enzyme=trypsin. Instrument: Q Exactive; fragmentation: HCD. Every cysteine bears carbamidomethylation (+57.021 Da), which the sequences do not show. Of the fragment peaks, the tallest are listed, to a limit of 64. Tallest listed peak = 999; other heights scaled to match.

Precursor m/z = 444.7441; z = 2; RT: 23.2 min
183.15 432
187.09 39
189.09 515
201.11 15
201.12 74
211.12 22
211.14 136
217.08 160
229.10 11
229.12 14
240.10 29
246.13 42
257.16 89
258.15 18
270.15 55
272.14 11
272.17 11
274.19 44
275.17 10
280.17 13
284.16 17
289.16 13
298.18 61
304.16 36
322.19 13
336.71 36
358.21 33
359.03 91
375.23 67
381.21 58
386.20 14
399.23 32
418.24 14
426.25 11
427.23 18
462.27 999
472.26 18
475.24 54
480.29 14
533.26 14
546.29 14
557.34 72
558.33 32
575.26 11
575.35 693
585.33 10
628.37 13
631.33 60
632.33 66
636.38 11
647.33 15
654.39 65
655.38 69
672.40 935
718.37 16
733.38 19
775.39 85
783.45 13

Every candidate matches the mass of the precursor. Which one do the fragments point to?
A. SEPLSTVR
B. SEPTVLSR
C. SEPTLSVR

A: SEPLSTVR. b and y ions with a match: 7 for A, 5 for B and 5 for C.

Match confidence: high, 99%
Fragment ions: y2 274.19, y3 375.23, y4 462.27, y5 575.35, y6 672.40, y6++ 336.71, b2 217.08, y2-NH3 257.16, y3-NH3 358.21, y5-H2O 557.34, y6-H2O 654.39, y6-NH3 655.38, a2 189.09, int(PL-CO) 183.15, int(LS) 201.12, int(PL) 211.14, int(PLS-H2O) 280.17, int(PLS) 298.18, int(PLST) 399.23